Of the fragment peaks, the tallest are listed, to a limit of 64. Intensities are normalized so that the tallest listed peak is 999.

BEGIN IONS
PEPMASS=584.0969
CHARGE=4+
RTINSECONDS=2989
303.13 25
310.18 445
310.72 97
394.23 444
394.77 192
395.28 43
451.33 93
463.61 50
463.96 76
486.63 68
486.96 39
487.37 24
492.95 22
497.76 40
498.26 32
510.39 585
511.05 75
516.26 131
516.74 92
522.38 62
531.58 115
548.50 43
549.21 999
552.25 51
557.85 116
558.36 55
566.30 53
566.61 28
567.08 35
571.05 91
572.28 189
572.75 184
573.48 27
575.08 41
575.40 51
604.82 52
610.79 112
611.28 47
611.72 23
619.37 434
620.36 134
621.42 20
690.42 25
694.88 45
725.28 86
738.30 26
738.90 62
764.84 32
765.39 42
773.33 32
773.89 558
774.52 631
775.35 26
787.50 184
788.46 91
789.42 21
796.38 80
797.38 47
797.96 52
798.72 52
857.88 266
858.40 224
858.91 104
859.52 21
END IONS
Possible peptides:
#1 [TMTpro]-ADK[TMTpro]APEPASAPAPAK[TMTpro] (very high)
Monoisotopic mass: 2332.3572 Da
Precursor mass error: +0.5 ppm
Bonds covered: 7 of 14
Organism: Streptomyces formicae
Measured neutral mass: 2332.358 Da
Stretches of unproven order: A1-E6, P7-A8, S9-A10
Peak assignments: {"y(3)(2+)": 310.18, "y(5)(2+)": 394.23, "y(1)": 451.33, "y(2)": 522.38, "b(6)(2+)": 610.79, "y(3)": 619.37, "y(3) 13C": 620.36, "y(4)": 690.42, "b(8)(2+)": 694.88, "b(10)(2+)": 773.89, "y(5)": 787.50, "y(5) 13C": 788.46, "b(12)(2+)": 857.88}

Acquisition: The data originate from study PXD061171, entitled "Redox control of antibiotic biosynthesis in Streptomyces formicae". Origin (species): Streptomyces formicae. Protease for the digest: trypsin. The mass spectrometer used was Orbitrap Eclipse, with CID as the fragmentation method. Expect fragment mass errors of up to 0.5 m/z.